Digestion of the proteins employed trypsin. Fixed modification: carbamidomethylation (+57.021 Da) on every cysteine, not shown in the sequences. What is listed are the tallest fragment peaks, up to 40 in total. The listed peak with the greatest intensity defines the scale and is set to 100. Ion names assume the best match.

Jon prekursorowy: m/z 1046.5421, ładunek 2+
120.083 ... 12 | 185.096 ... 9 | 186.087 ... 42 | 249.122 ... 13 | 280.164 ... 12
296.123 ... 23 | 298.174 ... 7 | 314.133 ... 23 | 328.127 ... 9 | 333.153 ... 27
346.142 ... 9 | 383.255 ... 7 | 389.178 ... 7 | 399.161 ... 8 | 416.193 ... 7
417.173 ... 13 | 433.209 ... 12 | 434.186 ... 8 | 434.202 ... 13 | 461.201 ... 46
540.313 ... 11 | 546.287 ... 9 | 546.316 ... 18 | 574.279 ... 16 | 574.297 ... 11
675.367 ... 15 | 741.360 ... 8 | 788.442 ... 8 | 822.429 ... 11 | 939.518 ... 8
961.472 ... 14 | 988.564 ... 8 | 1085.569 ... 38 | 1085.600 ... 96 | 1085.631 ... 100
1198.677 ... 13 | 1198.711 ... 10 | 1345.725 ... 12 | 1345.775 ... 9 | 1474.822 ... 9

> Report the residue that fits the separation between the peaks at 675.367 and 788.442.
The match is leucine or isoleucine (L/I): gap 113.075, residue mass 113.084.

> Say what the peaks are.
546.316 (y5), 675.367 (y6), 788.442 (y7), 988.564 (y9), 1085.631 (y10), 1198.711 (y11), 1345.775 (y12), 1474.822 (y13), 186.087 (b2), 333.153 (b3), 434.202 (b4), 416.193 (b4-18), 417.173 (b4-17), 280.164 (internal IPS-18), 296.123 (internal PSE-18), 298.174 (internal IPS), 314.133 (internal PSE), 433.209 (internal FTPS), 461.201 (internal PSEF), 120.083 (immonium F)

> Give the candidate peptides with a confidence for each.
ANFTPSEFIPSLLENSVVK
Match confidence: near certain, 99%

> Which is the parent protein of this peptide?
DUF3971 domain-containing protein (F7209_06725, A0ABD6HVH0, Helicobacter pylori), residues 249 to 267 (shared; other genes: 24).

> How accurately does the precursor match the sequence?
Taking 1046.5517 as the calculated m/z, the error equals -9.2 ppm.